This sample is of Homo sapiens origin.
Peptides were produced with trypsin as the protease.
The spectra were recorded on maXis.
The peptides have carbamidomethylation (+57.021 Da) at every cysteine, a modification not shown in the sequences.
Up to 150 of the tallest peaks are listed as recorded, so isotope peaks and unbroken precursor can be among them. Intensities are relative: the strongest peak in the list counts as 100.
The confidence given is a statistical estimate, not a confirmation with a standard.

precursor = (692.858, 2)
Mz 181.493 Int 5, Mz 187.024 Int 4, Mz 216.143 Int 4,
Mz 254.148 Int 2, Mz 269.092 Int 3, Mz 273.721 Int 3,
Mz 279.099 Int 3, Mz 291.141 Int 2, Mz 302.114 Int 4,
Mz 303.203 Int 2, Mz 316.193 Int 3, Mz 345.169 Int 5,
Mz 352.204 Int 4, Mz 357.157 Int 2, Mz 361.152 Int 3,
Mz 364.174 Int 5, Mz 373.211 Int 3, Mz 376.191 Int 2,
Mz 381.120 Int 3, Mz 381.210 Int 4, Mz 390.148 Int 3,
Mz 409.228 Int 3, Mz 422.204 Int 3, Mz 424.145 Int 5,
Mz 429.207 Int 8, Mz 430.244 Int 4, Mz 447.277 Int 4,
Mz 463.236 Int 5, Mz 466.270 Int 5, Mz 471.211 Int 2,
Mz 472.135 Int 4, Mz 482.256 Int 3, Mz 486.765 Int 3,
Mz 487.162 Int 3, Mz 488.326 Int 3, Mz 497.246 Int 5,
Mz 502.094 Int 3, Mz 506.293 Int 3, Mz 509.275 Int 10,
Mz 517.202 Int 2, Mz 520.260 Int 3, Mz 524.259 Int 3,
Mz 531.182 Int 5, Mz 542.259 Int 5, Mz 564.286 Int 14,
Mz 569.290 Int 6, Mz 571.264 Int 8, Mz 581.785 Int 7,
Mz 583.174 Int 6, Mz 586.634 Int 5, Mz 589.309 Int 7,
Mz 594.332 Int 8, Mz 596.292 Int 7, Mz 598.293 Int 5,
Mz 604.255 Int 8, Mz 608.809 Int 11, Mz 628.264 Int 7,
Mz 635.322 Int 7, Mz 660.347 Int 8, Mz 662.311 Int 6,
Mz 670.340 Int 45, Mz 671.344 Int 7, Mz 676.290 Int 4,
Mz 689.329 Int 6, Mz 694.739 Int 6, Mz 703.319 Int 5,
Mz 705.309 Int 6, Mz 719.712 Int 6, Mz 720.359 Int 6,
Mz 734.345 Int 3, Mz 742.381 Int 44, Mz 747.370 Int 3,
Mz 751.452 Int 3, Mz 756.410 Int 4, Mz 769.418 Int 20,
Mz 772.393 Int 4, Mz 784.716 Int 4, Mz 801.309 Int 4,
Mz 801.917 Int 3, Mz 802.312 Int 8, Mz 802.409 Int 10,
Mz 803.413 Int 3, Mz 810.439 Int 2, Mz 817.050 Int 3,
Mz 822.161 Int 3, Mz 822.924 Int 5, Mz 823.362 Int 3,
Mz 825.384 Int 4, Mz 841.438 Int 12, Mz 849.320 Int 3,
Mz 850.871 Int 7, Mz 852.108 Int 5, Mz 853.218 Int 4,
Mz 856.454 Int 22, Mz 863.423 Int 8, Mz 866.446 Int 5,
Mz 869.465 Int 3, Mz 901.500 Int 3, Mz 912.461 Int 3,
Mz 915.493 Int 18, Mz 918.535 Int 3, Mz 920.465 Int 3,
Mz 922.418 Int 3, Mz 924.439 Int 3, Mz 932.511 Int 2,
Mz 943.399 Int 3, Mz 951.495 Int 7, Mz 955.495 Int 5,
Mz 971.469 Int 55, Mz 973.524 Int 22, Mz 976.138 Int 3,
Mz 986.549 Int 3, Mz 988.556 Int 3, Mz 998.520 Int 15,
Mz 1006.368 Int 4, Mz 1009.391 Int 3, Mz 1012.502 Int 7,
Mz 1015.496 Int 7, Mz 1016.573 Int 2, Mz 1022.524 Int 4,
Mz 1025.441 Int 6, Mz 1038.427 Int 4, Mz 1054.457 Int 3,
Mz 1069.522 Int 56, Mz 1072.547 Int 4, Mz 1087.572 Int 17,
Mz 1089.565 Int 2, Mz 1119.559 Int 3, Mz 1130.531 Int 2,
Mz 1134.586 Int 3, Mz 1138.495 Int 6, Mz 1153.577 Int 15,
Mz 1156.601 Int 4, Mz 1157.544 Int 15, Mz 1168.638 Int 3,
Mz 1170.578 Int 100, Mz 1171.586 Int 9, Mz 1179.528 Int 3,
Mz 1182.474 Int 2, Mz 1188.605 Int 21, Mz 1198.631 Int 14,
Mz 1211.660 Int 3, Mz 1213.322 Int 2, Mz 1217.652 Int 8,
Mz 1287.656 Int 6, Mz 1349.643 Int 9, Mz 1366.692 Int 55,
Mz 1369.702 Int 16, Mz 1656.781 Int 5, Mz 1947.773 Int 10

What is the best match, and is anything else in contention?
{"TLTGGNVFEYGVK": 0.99}

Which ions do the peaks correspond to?
y3 = 303.203, b4 = 373.211, y4 = 466.270, y6 = 742.381, b8-18 = 772.393, y7 = 841.438, y8 = 955.495, y9 = 1012.502, y10 = 1069.522, y11 = 1170.578, y11 isotope = 1171.586

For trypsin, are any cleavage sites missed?
Zero.

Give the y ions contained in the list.
y3, y4, y6, y7, y8, y9, y10 and y11.

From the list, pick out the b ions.
b4.

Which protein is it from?
Complement factor H (CFH, P08603), residues 97 to 109.